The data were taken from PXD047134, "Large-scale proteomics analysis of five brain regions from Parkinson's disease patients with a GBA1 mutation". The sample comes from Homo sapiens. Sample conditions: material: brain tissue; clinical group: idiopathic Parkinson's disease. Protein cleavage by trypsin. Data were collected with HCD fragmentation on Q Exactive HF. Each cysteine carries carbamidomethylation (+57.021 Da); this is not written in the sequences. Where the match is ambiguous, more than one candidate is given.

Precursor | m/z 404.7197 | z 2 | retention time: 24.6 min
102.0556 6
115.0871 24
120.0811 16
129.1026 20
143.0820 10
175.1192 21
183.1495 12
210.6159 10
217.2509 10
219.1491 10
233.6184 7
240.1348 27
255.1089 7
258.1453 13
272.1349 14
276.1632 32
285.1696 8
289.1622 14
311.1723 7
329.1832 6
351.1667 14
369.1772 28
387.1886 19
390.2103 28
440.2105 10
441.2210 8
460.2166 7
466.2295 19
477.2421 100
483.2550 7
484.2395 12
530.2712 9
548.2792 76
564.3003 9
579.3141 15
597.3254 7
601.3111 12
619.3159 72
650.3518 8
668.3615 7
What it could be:
1) AAPEPAPR: 0.70
Measured neutral mass: 807.425 Da
Peak identities: 175.1192 -> y1 | 143.0820 -> b2 | 240.1348 -> b3 | 369.1772 -> b4 | 466.2295 -> b5 | 351.1667 -> b4-H2O | 115.0871 -> a2 | 102.0556 -> imm E